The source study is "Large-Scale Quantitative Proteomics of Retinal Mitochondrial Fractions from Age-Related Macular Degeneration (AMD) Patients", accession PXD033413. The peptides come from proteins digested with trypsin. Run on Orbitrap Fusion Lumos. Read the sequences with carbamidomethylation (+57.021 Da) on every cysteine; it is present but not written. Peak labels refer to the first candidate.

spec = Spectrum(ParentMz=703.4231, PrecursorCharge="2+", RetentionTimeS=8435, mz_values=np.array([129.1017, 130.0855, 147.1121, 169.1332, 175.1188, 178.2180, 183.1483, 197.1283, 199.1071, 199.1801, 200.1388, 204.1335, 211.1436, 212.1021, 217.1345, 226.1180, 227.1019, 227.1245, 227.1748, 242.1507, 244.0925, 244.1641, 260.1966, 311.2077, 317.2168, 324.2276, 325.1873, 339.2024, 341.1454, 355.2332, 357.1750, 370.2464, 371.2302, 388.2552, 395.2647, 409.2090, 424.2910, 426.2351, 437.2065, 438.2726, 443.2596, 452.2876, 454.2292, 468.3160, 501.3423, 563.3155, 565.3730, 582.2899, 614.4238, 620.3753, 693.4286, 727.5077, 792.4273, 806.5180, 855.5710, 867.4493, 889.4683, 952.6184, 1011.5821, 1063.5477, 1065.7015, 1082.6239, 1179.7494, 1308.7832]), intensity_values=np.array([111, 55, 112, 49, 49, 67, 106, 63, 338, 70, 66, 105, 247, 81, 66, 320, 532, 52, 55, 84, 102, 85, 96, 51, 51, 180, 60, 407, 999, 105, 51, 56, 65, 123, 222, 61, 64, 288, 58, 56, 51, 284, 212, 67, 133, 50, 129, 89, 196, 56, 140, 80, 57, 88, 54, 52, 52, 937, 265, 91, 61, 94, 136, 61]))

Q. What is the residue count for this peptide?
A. 12 residues.

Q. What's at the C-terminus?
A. K = lysine.

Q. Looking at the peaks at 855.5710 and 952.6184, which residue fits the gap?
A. Taking the difference yields 97.0474, in agreement with proline (P), residue mass 97.0528.

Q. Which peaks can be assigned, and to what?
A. {"129.1017": "y1-H2O", "130.0855": "y1-NH3", "147.1121": "y1", "183.1483": "int(LP-CO)", "199.1071": "a2", "199.1801": "int(IL-CO)", "211.1436": "int(LP)", "226.1180": "int(PQ)", "227.1019": "b2", "227.1748": "int(IL)", "242.1507": "int(QI)", "244.0925": "int(EN)", "260.1966": "y2", "325.1873": "int(NLP)", "339.2024": "int(LPQ)", "341.1454": "b3", "355.2332": "int(QIL)", "357.1750": "int(ENL)", "370.2464": "y3-H2O", "371.2302": "y3-NH3", "388.2552": "y3", "426.2351": "a4", "437.2065": "b4-NH3", "452.2876": "int(LPQI)", "454.2292": "b4", "468.3160": "int(QILL)", "501.3423": "y4", "565.3730": "int(PQILL)", "614.4238": "y5", "693.4286": "int(PQILLQ)", "727.5077": "y6", "792.4273": "b7", "855.5710": "y7", "952.6184": "y8", "1065.7015": "y9", "1179.7494": "y10", "1308.7832": "y11"}

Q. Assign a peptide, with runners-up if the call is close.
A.
- PENLPQILLQLK (very high)

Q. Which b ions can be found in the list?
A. b2, b3, b4 and b7.

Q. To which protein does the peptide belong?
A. Matrin-3 (MATR3, P43243), residues 135 to 146.